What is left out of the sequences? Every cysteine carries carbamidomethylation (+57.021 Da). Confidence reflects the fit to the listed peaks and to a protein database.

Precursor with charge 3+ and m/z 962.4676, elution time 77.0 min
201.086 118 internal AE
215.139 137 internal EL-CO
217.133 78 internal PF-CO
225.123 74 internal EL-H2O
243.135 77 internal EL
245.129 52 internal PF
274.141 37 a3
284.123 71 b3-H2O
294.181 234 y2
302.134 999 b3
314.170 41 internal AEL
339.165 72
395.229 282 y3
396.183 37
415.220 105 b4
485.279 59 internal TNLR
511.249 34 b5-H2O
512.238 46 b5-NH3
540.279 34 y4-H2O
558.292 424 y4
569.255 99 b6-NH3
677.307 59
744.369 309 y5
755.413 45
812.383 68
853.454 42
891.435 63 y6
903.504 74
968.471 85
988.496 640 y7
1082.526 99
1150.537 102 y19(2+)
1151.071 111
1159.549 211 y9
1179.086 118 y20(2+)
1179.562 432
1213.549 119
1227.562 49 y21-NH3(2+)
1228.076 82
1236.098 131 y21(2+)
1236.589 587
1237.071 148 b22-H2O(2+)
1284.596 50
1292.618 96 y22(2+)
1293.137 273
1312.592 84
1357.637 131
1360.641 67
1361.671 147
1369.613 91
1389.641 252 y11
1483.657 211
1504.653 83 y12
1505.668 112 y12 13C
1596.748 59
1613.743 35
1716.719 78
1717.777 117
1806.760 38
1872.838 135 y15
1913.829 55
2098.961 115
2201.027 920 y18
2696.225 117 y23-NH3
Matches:
  TAELNGVTNLRPDDTEGNPFWYTFK (confidence 99%)
PTMs: none | Monoisotopic mass: 2884.3668 Da | Matched intensity: 65% | Cleavages seen: 15 of 24 | Protein match: DUF866 domain protein (SMACR_06259, A0A8S8ZHK9) | Location: 7-31 | Precursor neutral mass: 2884.381 Da | Termini: one end was not made by the enzyme | Stretches of unproven order: T1-E3, T8-L10, R11-D13, T15-E16, G17-N18, F24-K25

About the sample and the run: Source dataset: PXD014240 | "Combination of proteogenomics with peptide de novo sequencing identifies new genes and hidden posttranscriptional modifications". Sample from Sordaria macrospora. Conditions of this sample: strain: R19027 (wild type); genotype: wild type; genome: PRJNA391581; material: mycelium; time: 7 days; medium: BMM liquid medium; method: trypsin digestion, pH 8. The protease used was trypsin.